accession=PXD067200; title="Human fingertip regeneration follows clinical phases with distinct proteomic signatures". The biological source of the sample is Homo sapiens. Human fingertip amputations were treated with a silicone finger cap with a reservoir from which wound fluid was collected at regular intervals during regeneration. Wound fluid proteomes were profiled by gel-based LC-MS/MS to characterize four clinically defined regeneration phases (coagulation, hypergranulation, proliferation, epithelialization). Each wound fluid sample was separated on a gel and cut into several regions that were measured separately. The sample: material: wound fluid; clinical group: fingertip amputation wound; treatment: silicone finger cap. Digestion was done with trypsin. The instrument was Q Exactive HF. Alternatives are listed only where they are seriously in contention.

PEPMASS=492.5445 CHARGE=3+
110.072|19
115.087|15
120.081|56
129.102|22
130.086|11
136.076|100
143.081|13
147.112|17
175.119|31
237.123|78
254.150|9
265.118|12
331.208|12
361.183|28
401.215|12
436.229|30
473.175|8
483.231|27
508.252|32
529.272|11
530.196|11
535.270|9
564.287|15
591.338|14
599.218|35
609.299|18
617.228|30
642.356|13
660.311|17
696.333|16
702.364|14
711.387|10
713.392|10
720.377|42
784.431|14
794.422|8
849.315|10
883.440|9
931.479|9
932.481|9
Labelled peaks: imm H = 110.072, imm F = 120.081, imm Y = 136.076, y1 = 175.119, y3 = 361.183, b3 = 473.175, y4 = 508.252, b4 = 530.196, b5-H2O = 599.218, y5 = 609.299, b5 = 617.228, y6 = 696.333, b7-H2O = 849.315
Possible sequences:
1. H(+57.02)YDGSYSTFGER	outside chance, 35%
2. (+57.02)-HYDGSYSTFGER	outside chance, 30%
3. HYD(+57.02)GSYSTFGER	outside chance, 5%
Positional isomers that this scan does not fully resolve.
Measured neutral mass: 1474.612 Da